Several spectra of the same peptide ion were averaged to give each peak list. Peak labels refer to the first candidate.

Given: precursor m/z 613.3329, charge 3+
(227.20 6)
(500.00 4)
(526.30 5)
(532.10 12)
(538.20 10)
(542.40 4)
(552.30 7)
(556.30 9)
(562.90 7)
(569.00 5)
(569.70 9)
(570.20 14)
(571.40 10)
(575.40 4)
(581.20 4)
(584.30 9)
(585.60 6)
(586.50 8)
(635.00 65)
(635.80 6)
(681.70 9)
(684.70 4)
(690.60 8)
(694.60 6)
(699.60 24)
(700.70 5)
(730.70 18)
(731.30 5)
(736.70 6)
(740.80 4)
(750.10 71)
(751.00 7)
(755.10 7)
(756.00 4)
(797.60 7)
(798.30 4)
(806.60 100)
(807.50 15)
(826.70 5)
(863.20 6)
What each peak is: y(10)++ 586.50, y(11)++ 635.00, y(12)++ 699.60, y(13)++ 750.10, y(14)++ 806.60, y(15)++ 863.20, b(2)+ 227.20, b(5)+ 570.20, y(14)-H2O+++ 532.10, b(5)-H2O+ 552.30, y(14)+++ or y(9)++ 538.20
Potential peptides:
* ILLTEPPM(ox)NPVANREK 90%
PTMs: oxidation on M8
From protein: Actin-related protein 2 (arp2, Q9UUJ1)
Residues: 103-118
Taxon: Schizosaccharomyces pombe

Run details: Sample origin: Schizosaccharomyces pombe. Precursors were fragmented using CID. Fragment tolerance: 0.5 m/z.